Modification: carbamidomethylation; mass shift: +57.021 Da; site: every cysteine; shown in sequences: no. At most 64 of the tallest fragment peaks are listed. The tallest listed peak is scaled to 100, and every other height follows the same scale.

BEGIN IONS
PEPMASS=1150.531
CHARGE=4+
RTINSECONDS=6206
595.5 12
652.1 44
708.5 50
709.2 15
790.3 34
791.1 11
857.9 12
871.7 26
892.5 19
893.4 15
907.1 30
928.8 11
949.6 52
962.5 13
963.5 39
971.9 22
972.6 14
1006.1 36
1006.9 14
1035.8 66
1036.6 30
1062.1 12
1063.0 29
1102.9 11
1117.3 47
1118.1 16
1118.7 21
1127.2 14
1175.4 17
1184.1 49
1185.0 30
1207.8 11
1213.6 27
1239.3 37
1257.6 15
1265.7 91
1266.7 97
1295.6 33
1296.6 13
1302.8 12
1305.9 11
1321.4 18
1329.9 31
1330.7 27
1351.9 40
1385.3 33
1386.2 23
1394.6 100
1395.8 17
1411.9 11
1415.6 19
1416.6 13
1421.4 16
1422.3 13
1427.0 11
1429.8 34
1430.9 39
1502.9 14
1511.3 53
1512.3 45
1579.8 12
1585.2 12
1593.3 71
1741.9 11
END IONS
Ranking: {"(fo)-RHPYFYAPELLYYAEQYNEILTQCCAEADKESCLTPK": "leaning"}
Interpreted peaks:
| m/z | ion |
|---|---|
| 595.5 | b9²⁺ |
| 652.1 | b10²⁺ |
| 708.5 | b11²⁺ |
| 871.7 | b13²⁺ |
| 892.5 | b6 |
| 907.1 | b14²⁺ |
| 949.6 | y16²⁺ |
| 962.5 | y8 |
| 963.5 | b7 |
| 1006.1 | y17²⁺ |
| 1035.8 | b16²⁺ |
| 1117.3 | b17²⁺ |
| 1127.2 | y19²⁺ |
| 1184.1 | y20²⁺ |
| 1265.7 | y21²⁺ |
| 1302.8 | b10 |
| 1329.9 | y22²⁺ |
| 1351.9 | b21²⁺ |
| 1415.6 | b11 |
| 1416.6 | b11 13C |
| 1427.0 | y35³⁺ |
| 1429.8 | y24²⁺ |
| 1511.3 | y25²⁺ |
| 1741.9 | b13 |

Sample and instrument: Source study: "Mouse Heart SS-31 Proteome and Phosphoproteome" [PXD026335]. Organism of origin: Mus musculus. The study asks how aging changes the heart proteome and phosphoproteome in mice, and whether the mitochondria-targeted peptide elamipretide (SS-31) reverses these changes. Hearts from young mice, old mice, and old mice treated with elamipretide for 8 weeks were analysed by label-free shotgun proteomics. Sample details: material: heart; extract: phosphopeptide enrichment (Fe-IMAC); method: LTQ Orbitrap Velos, CID ion trap MS/MS. The enzyme used for digestion was trypsin. Fragmentation used: CID. Fragments were measured at unit resolution, so match them within 0.5 m/z.